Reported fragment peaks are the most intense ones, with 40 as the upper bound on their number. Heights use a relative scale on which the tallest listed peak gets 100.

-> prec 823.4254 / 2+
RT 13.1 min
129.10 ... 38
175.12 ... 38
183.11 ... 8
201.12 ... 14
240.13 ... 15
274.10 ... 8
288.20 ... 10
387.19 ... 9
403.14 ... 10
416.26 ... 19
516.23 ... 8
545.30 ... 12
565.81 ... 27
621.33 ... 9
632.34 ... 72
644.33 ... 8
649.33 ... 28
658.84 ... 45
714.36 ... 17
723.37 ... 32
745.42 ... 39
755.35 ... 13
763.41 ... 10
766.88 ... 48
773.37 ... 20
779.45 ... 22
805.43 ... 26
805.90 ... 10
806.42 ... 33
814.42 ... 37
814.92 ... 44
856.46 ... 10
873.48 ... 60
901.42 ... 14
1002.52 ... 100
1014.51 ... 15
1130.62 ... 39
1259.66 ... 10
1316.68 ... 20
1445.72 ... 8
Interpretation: LSEGEKEQISEQLR
Chance of being right: 0.99
Modifications: none
Bonds covered: 13 of 13
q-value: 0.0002
Neutral mass: 1644.836 Da
Order not fixed by the main ion series: none
Peaks accounted for:
m/z 175.12: y1
m/z 183.11: b2-H2O
m/z 201.12: b2
m/z 274.10: SEG internal
m/z 288.20: y2
m/z 387.19: b4
m/z 403.14: SEGE internal
m/z 416.26: y3
m/z 516.23: b5
m/z 545.30: y4
m/z 565.81: y9^2
m/z 632.34: y5
m/z 644.33: b6
m/z 658.84: y11^2
m/z 714.36: y12-H2O^2
m/z 723.37: y12^2
m/z 745.42: y6
m/z 766.88: y13^2
m/z 773.37: b7
m/z 814.42: prec-H2O^2
m/z 814.92: prec-H2O^2 iso1
m/z 856.46: y7-NH3
m/z 873.48: y7
m/z 901.42: b8
m/z 1002.52: y8
m/z 1014.51: b9
m/z 1130.62: y9
m/z 1259.66: y10
m/z 1316.68: y11
m/z 1445.72: y12

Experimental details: Organism(s): Mus musculus. Experimental condition: material: bone marrow-derived macrophages; genotype: wild type; treatment: LPS plus ATP; dose: LPS 500 ng/mL, ATP 5 mM; extract: anti-ASC immunoprecipitation. The protease used was trypsin. Mass spectrometer: Q Exactive HF. Fragmentation method: HCD.